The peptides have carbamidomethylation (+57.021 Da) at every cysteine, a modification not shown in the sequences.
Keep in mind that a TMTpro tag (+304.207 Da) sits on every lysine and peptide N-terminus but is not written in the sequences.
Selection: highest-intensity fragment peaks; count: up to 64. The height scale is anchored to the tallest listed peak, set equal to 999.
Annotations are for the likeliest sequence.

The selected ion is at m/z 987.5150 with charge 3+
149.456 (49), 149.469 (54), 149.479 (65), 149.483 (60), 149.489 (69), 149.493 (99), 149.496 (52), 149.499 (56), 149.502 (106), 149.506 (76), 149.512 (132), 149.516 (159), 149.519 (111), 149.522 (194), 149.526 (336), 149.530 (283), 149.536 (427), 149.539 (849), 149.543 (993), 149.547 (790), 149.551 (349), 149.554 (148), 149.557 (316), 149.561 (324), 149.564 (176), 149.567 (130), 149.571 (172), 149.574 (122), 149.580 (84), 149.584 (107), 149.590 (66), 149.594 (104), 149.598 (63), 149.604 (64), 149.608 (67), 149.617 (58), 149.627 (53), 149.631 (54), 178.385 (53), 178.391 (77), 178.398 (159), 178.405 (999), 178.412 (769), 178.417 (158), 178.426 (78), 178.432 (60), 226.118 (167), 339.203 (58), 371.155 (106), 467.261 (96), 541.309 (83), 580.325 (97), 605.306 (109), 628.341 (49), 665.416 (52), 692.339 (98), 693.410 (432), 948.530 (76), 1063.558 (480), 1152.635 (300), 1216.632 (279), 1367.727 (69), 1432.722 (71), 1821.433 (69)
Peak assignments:
m/z 541.31: y5-CH4SO+
m/z 580.33: b3+
m/z 605.31: y5+
m/z 628.34: y6-CH4SO+
m/z 665.42: a4+
m/z 692.34: y6+
m/z 693.41: b4+
m/z 948.53: b7+
m/z 1063.56: b8+
m/z 1152.64: y11-CH4SO+
m/z 1216.63: y11+
m/z 1367.73: y13-CH4SO+
Assignment: SSTLPSADPQLQSQPSLNLSPVM[Oxidation]SR 0.90
Monoisotopic mass: 2959.5245 Da; Error: -0.5 ppm; Cleavages seen: 7 of 24; Protein's organism: Homo sapiens

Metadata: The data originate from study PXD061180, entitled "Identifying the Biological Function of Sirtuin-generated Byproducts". Source organism: Homo sapiens. Conditions of this sample: strain: HCT116; material: cell lysate; extract: soluble fraction after 48-58 °C heat gradient; multiplexed treatments: water control, O-acetyl-ADP-ribose, ADP-ribose, nicotinamide, NAD, AMP (1 mM each). Protease used: trypsin. Fragmentation: HCD; instrument: Orbitrap Fusion Lumos.